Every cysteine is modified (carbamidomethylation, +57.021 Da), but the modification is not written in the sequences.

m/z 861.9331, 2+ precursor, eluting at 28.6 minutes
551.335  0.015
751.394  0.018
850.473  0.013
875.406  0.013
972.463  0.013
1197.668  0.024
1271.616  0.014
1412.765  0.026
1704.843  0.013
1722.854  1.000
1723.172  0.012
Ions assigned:
1722.854: prec
1412.765: y13
1197.668: y11
751.394: y7
1271.616: b11
972.463: b8
850.473: y8
Putative peptide: FM(diox)SQPLHVAEVFTGK [0.40]
Precursor neutral mass: 1721.852 Da

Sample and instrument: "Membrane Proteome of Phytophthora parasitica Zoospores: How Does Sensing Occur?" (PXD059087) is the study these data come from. The sample material stems from Phytophthora nicotianae. Conditions of this sample: material: zoospore flagella membrane fraction; time: zoospore stage; medium: V8 liquid medium, then 2% water agar for 7 days, zoospores released in water; extract: membrane-enriched (Mem-PER), SDS-PAGE gel band in-gel tryptic digest. Peptides were produced with trypsin as the protease. The measurements were made on timsTOF Pro.